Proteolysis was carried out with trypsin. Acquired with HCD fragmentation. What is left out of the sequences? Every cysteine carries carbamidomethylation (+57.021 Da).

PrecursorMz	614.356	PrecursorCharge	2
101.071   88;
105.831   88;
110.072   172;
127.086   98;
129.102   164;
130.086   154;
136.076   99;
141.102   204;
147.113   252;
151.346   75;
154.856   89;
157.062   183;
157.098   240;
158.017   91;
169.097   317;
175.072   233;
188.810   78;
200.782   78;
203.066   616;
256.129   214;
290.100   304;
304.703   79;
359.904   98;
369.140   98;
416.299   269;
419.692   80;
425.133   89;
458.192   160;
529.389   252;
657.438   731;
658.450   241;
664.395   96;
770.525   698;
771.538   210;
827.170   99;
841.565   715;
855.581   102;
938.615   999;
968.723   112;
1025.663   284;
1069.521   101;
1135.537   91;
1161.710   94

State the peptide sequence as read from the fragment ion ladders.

Since the precursor at m/z 614.356 has charge 2+, its neutral mass is 1226.697 Da.

From the C-terminus, the y series, with water plus one proton (19.018) as its origin:
y1 147.113: +128.095 = K
y3 416.299: +269.186 = a gap that fits L/I + R (order open)
y4 529.389: +113.090 = L/I
y5 657.438: +128.049 = Q
y6 770.525: +113.087 = L/I
y7 841.565: +71.040 = A
y8 938.615: +97.050 = P
y9 1025.663: +87.048 = S
Gap from the last y ion to MH+: 202.04 = a gap that fits D + S (order open)

The b series is read from the N-terminus and starts from a proton (1.007):
b2 203.066: +202.059 = a gap that fits A + M, or D + S (order open)
b3 290.100: +87.034 = S
b5 458.192: +168.092 = a gap that fits A + P (order open)

These singly charged ions give only part of the sequence: [gap 202.059]SPALQL[gap 269.186]K. I and L are not distinguished.

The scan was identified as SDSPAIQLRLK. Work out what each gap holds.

SD weighs 202.059, for the gap of 202.059.
RL weighs 269.185, for the gap of 269.186.
Its calculated mass is 1226.698 Da, and the precursor gives 1226.697.

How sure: 0.99
Fragment assignments:
- 147.11: y1
- 416.30: y3
- 529.39: y4
- 657.44: y5
- 770.53: y6
- 841.57: y7
- 938.62: y8
- 1025.66: y9
- 203.07: b2
- 290.10: b3
- 458.19: b5
- 129.10: y1-H2O
- 130.09: y1-NH3
- 369.14: b4-H2O
- 175.07: a2
- 141.10: int PA-CO
- 169.10: int PA
- 256.13: int SPA
- 101.07: imm(Q)